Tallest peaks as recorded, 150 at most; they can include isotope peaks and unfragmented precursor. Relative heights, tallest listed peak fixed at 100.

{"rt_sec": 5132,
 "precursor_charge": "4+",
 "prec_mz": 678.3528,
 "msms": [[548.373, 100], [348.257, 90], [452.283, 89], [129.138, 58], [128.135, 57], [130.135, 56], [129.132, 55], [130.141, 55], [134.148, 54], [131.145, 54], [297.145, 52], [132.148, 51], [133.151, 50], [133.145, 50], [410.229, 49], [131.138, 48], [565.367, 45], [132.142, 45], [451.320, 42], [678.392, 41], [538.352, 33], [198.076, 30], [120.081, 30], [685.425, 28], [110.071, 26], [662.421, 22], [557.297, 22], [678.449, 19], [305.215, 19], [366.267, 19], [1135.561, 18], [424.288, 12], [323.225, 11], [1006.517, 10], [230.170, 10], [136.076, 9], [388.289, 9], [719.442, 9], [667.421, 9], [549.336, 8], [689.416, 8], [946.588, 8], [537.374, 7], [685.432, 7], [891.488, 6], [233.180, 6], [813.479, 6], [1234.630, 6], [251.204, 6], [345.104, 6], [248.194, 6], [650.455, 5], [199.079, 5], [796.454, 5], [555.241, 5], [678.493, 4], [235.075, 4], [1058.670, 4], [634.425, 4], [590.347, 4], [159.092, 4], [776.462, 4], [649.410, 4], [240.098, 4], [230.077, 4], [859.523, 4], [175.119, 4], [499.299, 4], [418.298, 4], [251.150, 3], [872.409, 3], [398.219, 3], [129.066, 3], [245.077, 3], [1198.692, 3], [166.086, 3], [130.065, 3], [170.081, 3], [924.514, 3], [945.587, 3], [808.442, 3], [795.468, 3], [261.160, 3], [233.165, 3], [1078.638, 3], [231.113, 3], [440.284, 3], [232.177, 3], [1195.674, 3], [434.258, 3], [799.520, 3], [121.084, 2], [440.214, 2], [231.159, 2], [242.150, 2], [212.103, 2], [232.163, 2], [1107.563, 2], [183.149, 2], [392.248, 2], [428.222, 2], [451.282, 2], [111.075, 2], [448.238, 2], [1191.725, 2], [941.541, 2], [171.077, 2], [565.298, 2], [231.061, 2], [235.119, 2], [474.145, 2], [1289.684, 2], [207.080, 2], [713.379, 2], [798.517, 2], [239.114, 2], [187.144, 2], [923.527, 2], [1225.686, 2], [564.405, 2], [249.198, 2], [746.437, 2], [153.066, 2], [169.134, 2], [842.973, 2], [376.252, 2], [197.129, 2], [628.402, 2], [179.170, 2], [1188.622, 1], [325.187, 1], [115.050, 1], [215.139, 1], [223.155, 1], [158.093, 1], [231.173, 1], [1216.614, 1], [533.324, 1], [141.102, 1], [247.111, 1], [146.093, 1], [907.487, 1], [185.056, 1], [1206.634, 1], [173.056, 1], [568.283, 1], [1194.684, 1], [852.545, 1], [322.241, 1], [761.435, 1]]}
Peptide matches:
1. [TMTpro]-FPLGGDDEVM[Oxidation]SSTLQQFSK[TMTpro] (prob. 0.99)
Mods: a TMTpro tag on the N-terminus, oxidation on M10 and a TMTpro tag on K19
Calculated monoisotopic mass: 2709.3817 Da
Precursor mass error: +0.2 ppm
Matched intensity: 57%
Bond coverage: 14 of 18
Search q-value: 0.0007
Species: Rattus norvegicus
Order not fixed by the main ion series: M10-L14
Marked peaks:
ion	m/z
immonium F	120.081
immonium F M+1	121.084
reporter	128.135
reporter	129.132
reporter	129.138
reporter	130.135
reporter	130.141
reporter	131.138
reporter	131.145
reporter	132.142
reporter	132.148
reporter	133.145
reporter	133.151
reporter	134.148
internal GGD	230.077
intact tag	305.215
internal PLGG	325.187
internal GGDD	345.104
a_1	424.288
internal PLGGD	440.214
y_1	451.320
b_1	452.283
y_2	538.352
b_2	549.336
internal PLGGDD	555.241
a_3	634.425
b_3	662.421
y_3	685.425
b_4	719.442
b_5	776.462
y_4-18	795.468
y_4-17	796.454
y_4	813.479
b_6	891.488
y_5-18	923.527
y_5-17	924.514
y_5	941.541
b_7	1006.517
a_8	1107.563
b_8	1135.561
a_9	1206.634
b_9-18	1216.614
y_8-17	1225.686
b_9	1234.630

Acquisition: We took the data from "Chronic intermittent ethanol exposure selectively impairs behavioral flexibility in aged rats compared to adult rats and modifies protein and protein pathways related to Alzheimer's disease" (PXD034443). Species of origin: Rattus norvegicus. Sample conditions: material: hippocampus; time: aged (70 weeks old at start); tmt mix: ethanol gavage and water gavage rats; fraction: 4. Peptides were generated by digestion with trypsin. Data acquired on Q Exactive HF.